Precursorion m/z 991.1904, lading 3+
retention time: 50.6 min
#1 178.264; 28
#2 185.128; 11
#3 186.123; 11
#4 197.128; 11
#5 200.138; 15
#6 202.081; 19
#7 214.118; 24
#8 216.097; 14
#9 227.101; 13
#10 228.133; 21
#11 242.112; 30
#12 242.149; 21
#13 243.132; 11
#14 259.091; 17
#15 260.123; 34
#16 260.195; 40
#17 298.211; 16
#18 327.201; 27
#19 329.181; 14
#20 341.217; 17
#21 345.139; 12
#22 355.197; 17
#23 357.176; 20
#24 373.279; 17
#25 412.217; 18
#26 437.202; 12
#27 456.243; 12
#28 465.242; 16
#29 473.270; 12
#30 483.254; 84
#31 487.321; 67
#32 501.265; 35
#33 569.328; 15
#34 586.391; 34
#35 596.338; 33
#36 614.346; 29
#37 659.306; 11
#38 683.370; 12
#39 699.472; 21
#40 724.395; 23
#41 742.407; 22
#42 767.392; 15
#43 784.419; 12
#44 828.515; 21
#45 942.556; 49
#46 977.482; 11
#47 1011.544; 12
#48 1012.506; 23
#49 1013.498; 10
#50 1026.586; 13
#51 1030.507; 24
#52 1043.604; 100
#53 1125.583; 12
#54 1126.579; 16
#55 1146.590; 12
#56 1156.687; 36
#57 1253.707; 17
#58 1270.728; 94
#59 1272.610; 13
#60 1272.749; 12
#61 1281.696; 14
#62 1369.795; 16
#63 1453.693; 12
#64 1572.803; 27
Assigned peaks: 185.128 [internal AI] | 186.123 [internal NV-CO] | 200.138 [internal NL-CO] | 202.081 [internal SN] | 214.118 [internal NV] | 216.097 [internal QS] | 228.133 [internal NL] | 242.112 [b3-H2O+] | 242.149 [internal IQ] | 243.132 [internal LE] | 259.091 [internal EE] | 260.123 [b3+] | 260.195 [y2+] | 327.201 [internal VNL] | 329.181 [internal IQS] | 341.217 [internal NLI] | 345.139 [internal TNE] | 355.197 [b4-H2O+] | 357.176 [internal NEL] | 373.279 [y3+] | 412.217 [b5-H2O+] | 456.243 [internal NELV] | 473.270 [a6+] | 483.254 [b6-H2O+] | 487.321 [y4+] | 501.265 [b6+] | 586.391 [y5+] | 596.338 [b7-H2O+] | 614.346 [b7+] | 699.472 [y6+] | 724.395 [b8-H2O+] | 742.407 [b8+] | 828.515 [y7+] | 942.556 [y8+] | 1012.506 [b11-H2O+] | 1026.586 [y9-NH3+] | 1030.507 [b11+] | 1043.604 [y9+] | 1125.583 [b12-H2O+] | 1126.579 [b12-H2O+ 13C] | 1156.687 [y10+] | 1253.707 [y11-NH3+] | 1270.728 [y11+] | 1369.795 [y12+]
Sequence: TGTLGAIQSNSLEESNVNLTNELVNLIK (confident, 99%)
Monoisotopic mass: 2970.5510 Da
Share of listed intensity explained: 81%
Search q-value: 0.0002
Precursor neutral mass: 2970.549 Da

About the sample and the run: Proteins were proteolysed with trypsin. Note that the data were acquired on Orbitrap Fusion Lumos with HCD fragmentation.